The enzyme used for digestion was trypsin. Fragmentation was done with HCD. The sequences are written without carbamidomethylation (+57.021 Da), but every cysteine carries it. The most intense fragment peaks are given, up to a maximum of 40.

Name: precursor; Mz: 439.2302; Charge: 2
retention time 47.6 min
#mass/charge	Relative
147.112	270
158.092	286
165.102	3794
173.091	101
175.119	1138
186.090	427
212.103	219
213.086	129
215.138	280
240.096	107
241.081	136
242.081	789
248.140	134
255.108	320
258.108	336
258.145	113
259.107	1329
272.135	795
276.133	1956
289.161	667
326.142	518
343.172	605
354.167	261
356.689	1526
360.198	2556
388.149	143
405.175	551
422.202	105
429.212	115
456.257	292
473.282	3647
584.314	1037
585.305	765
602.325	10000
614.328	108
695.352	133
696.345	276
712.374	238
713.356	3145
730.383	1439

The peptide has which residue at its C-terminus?
R (arginine).

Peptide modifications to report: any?
No, nothing to report.

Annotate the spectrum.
[(175.119, "y1 +R"), (289.161, "y2 +N"), (360.198, "y3 +A"), (473.282, "y4 +I"), (602.325, "y5 +E"), (730.383, "y6 +Q"), (276.133, "b2 +FQ"), (405.175, "b3 +E"), (158.092, "y1-NH3"), (272.135, "y2-NH3"), (343.172, "y3-NH3"), (456.257, "y4-NH3"), (584.314, "y5-H2O"), (712.374, "y6-H2O"), (713.356, "y6-NH3"), (356.689, "y6-H2O 2+"), (259.107, "b2-NH3"), (388.149, "b3-NH3"), (248.140, "a2"), (240.096, "int(QE-H2O)"), (258.108, "int(QE)")]

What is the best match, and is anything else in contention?
  FQEIANR (very strong)

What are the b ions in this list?
b2 and b3.

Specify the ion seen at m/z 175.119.
m/z 175.119 is labelled y1, which refers to the last residue (R), charge 1+.

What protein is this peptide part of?
N-succinylglutamate 5-semialdehyde dehydrogenase (B9G79_17635, A0A1Z3NCT5, Bdellovibrio bacteriovorus), residues 344 to 350; the same sequence is also encoded elsewhere (other genes: 3).

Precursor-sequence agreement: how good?
With a calculated m/z of 439.2300, the error comes to +0.5 ppm.